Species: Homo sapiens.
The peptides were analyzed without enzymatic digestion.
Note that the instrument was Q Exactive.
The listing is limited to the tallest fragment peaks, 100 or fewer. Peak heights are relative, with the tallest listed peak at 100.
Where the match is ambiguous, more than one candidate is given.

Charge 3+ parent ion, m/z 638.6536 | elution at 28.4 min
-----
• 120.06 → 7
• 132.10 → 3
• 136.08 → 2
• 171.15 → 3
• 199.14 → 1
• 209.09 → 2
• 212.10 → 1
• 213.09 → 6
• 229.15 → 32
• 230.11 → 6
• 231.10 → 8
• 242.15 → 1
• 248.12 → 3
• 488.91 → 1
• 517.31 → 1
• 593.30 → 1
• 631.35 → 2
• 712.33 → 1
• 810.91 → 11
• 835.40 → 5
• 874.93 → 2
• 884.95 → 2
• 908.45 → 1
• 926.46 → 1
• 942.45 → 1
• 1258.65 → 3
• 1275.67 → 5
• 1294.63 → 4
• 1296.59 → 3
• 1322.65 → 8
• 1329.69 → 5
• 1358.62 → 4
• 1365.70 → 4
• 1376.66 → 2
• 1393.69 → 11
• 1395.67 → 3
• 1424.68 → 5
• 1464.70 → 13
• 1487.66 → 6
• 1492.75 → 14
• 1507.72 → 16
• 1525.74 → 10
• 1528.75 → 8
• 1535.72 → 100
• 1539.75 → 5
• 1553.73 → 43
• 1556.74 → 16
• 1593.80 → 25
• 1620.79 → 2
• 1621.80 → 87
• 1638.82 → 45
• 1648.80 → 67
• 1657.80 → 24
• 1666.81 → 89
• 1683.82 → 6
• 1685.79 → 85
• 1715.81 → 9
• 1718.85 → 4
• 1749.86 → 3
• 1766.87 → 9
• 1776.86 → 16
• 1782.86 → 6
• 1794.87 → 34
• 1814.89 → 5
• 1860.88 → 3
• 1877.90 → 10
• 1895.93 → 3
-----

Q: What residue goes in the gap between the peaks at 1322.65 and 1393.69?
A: The interval measures 71.04 and matches alanine (A), residue mass 71.04.

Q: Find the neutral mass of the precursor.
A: Computed: 1912.939 Da. Method: (m/z − 1.00728) × 3.

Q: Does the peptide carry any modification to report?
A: Yes. Modification entry: oxidation on M7.

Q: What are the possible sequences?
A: VVEFRHM(ox)RNHAYEPL (99%)

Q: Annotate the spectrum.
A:
132.10	y1
136.08	imm(Y)
171.15	a2
199.14	b2
229.15	y2
593.30	b9^2+
631.35	b5
1258.65	b10-64
1322.65	b10
1329.69	b11-64
1365.70	a11
1376.66	b11-17
1393.69	b11
1492.75	b12-64
1528.75	a12
1556.74	b12
1621.80	b13-64
1657.80	a13
1685.79	b13
1715.81	y13
1718.85	b14-64
1782.86	b14
1814.89	y14